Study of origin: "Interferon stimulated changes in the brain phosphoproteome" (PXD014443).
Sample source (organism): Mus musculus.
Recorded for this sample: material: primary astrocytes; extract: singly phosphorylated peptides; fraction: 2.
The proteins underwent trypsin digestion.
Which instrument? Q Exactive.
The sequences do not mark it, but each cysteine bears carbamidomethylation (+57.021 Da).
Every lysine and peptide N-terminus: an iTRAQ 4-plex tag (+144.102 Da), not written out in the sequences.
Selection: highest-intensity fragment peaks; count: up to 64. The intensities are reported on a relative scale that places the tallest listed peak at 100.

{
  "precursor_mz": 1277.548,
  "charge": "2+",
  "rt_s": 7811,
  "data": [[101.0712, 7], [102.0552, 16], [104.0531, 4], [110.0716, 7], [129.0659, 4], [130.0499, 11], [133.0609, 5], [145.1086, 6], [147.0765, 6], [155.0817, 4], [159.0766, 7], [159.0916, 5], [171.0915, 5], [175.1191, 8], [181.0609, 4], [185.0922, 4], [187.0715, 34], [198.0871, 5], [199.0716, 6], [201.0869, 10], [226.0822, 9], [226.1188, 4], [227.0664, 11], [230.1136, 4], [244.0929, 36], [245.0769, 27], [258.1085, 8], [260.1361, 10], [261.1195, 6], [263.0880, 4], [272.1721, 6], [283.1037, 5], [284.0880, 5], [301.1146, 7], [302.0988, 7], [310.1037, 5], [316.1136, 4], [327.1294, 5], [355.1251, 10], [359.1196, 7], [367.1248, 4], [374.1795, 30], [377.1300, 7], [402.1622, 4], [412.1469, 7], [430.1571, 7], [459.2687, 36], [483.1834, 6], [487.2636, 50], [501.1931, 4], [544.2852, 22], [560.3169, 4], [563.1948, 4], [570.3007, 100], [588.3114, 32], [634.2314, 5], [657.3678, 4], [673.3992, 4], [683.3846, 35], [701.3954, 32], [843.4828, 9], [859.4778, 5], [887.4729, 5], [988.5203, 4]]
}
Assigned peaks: immonium Q (101.0712), immonium E (102.0552), internal-AG (129.0659), tag ion (145.1086), internal-GE-CO (159.0766), immonium W (159.0916), internal-GE (187.0715), internal-EA (201.0869), internal-GEG-H2O (226.0822), internal-TQ (230.1136), internal-GEG (244.0929), y2-H2O (245.0769), internal-EAG (258.1085), b1 (260.1361), y2 (263.0880), internal-QGD (301.1146), y3-H2O (302.0988), internal-DEA (316.1136), y4-H2O (359.1196), b2 (374.1795), y4 (377.1300), internal-DTQG (402.1622), internal-QGDE (430.1571), a3 (459.2687), b3 (487.2636), a4 (560.3169), y6 (563.1948), b4-H2O (570.3007), b4 (588.3114), y7 (634.2314), a5 (673.3992), b5-H2O (683.3846), b5 (701.3954), a6 (859.4778), b6 (887.4729), b7 (988.5203)
Rank 1: DNLTLWTSDTQGDEAEAGEGGEN[+0.9840] (prob. 55%)
Precursor neutral mass: 2553.081 Da